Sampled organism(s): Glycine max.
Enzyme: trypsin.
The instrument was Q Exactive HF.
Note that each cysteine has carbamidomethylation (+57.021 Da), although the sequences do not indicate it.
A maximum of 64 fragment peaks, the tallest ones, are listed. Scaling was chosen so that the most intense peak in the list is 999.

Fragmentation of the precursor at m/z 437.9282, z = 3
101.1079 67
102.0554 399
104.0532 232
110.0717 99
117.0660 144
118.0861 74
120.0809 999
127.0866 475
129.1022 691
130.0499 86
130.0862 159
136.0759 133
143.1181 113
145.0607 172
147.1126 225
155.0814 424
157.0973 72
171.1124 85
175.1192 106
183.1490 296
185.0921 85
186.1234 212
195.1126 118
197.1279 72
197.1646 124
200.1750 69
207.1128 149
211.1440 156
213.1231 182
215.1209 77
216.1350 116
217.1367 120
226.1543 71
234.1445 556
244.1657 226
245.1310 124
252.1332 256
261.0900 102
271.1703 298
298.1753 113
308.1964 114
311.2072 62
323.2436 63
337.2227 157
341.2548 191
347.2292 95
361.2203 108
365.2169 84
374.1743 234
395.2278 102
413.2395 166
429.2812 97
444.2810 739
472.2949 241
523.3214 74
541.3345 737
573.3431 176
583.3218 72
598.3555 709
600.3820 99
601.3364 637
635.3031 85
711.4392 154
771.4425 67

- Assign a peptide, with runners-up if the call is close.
  #1 KVLMELGPPISK (0.99)

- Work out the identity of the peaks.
  444.2810	y4
541.3345	y5
598.3555	y6
129.1022	y1-H2O
601.3364	b5
234.1445	y2
127.0866	internal GP-CO
155.0814	internal GP
102.0554	Imm-E
271.1703	y5^2
252.1332	internal GPP
472.2949	b4
374.1743	internal LME
104.0532	Imm-M
147.1126	y1
341.2548	b3
573.3431	a5
130.0862	y1-NH3
211.1440	b2-NH3
711.4392	y7
245.1310	internal LM
217.1367	internal LM-CO
195.1126	internal PP
216.1350	y2-H2O
308.1964	internal PPI
298.1753	internal PIS
143.1181	internal LG-CO
395.2278	y11^3
261.0900	internal ME
347.2292	y3
171.1124	internal LG
365.2169	internal LGPP
523.3214	y5-H2O
583.3218	b5-H2O
200.1750	a2
101.1079	a1
771.4425	b7
323.2436	b3-H2O